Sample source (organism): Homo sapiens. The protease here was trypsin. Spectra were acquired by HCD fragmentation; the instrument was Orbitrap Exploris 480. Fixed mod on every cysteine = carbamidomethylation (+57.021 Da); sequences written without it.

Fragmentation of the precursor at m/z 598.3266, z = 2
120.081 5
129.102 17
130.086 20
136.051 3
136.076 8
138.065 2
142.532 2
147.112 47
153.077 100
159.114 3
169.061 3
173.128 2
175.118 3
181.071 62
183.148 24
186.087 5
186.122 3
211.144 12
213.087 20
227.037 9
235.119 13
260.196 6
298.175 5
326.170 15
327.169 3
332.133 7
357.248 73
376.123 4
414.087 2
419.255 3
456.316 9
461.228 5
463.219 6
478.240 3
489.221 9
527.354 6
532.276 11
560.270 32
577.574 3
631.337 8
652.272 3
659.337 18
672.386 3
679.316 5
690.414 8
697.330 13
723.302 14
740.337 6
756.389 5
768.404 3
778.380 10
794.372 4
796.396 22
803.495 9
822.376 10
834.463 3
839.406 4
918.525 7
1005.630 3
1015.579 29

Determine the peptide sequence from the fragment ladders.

The precursor ion at m/z 598.3266 carries charge 2+, so its neutral mass is 1194.639 Da.

Beginning at water plus a proton (19.018), read the y ions from the C-terminus:
y1 147.112: +128.094 = K
y2 260.196: +113.084 = L/I
y3 357.248: +97.052 = P
y4 456.316: +99.068 = V
y5 527.354: +71.038 = A
y6 690.414: +163.060 = Y
y7 803.495: +113.081 = L/I
y8 918.525: +115.030 = D
y9 1015.579: +97.054 = P
The gap from the last y ion to the whole peptide (MH+) is 180.07, which corresponds to H with the terminal +43.01

From a start of one proton (1.007), the b ions read from the N-terminal end:
b1 181.071: +180.064 = H with the terminal +43.01
b(n) 740.337: +559.266 = residues left unassigned
b(n) 839.406: +99.069 = V
Beyond the last b ion, up to the whole peptide (MH+, less water): 338.23 = residues left unassigned

matched_peptide = (+43.01)-HPDIYAVPIK; calculated_mass = 1194.640 Da. The masses do not tell L from I, so that choice is not read from the ladders.

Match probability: 0.90
Labelled peaks: y1+ at 147.11, y2+ at 260.20, y3+ at 357.25, y4+ at 456.32, y5+ at 527.35, y6+ at 690.41, y7+ at 803.50, y8+ at 918.53, y9+ at 1015.58, b1+ at 181.07, b6+ at 740.34, b7+ at 839.41, y1-H2O+ at 129.10, y1-NH3+ at 130.09, a1+ at 153.08, int(PI-CO) at 183.15, int(PI) at 211.14, int(PD) at 213.09, int(PDI) at 326.17, int(DIYA) at 463.22, int(PDIYA) at 560.27, int(PDIYAV) at 659.34, Y immonium at 136.08